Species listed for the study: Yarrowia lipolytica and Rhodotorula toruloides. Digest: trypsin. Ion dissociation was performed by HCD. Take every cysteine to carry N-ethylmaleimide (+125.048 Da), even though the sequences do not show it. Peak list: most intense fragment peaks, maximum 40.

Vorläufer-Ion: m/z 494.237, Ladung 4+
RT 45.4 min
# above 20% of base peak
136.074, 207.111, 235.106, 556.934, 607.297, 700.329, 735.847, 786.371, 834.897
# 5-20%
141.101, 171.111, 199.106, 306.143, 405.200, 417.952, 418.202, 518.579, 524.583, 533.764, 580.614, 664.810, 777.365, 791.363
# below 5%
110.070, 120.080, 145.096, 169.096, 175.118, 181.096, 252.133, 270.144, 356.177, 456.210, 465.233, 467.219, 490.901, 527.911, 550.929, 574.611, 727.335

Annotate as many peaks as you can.
175.118 y1 +R
465.233 y6++
533.764 y7++ +H
356.177 y7+++
607.297 y8++ +F
405.200 y8+++
664.810 y9++ +D
700.329 y10++ +A
467.219 y10+++
735.847 y11++ +A
490.901 y11+++
786.371 y12++ +T
524.583 y12+++
834.897 y13++ +P
556.934 y13+++
417.952 y13++++
580.614 y14+++ +A
235.106 b2 +YA
306.143 b3 +A
727.335 y11-NH3++
777.365 y12-H2O++
207.111 a2
141.101 internal-AP-CO
169.096 internal-AP
171.111 internal-PT-CO
181.096 internal-PT-H2O
199.106 internal-PT
252.133 internal-APT-H2O
270.144 internal-APT
456.210 internal-PTAAD
110.070 imm(H)
120.080 imm(F)
136.074 imm(Y)
418.202 y13++++ iso1

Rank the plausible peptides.
YAAPTAADFHQECIRR
Match confidence: near certain